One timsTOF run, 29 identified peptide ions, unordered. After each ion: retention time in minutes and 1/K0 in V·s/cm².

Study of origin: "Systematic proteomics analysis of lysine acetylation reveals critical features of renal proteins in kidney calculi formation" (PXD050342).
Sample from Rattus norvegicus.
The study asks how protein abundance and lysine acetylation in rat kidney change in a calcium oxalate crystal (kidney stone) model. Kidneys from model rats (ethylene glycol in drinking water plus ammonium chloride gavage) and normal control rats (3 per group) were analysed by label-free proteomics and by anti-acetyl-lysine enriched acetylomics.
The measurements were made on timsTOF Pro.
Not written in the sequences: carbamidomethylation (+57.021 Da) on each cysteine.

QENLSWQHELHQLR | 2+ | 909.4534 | 37.6 min | 1.125
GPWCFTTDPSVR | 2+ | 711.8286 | 52.8 min | 0.993
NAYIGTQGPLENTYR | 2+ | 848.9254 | 41.0 min | 1.098
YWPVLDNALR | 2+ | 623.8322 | 69.4 min | 0.962
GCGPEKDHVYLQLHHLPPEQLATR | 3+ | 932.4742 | 37.7 min | 1.031
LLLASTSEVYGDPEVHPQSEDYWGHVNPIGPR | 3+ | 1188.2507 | 68.8 min | 1.217
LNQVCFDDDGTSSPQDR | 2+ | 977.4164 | 29.6 min | 1.156
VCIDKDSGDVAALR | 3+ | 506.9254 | 28.0 min | 0.824
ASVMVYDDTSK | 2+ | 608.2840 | 23.2 min | 0.929
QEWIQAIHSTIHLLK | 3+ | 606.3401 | 66.3 min | 0.905
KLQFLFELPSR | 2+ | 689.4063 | 71.1 min | 0.995
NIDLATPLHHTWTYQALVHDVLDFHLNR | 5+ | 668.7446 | 79.3 min | 0.942
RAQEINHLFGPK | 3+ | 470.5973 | 22.1 min | 0.808
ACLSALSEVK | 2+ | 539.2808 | 35.0 min | 0.888
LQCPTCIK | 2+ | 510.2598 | 17.5 min | 0.867
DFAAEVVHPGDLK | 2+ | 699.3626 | 45.7 min | 1.046
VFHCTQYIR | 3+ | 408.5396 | 18.7 min | 0.765
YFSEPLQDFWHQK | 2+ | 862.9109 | 64.9 min | 1.145
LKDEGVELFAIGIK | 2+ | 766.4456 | 67.5 min | 1.085
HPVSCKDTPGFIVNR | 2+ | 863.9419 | 22.6 min | 1.120
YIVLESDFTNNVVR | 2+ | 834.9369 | 65.3 min | 1.096
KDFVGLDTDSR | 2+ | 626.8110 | 25.2 min | 0.951
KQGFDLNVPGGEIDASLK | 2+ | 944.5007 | 58.0 min | 1.171
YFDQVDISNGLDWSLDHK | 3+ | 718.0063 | 72.1 min | 0.963
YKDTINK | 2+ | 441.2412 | 6.6 min | 0.800
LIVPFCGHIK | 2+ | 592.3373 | 48.3 min | 0.966
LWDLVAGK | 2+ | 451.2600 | 52.8 min | 0.804
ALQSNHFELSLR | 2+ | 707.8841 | 42.6 min | 1.069
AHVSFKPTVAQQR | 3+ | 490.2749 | 13.7 min | 0.865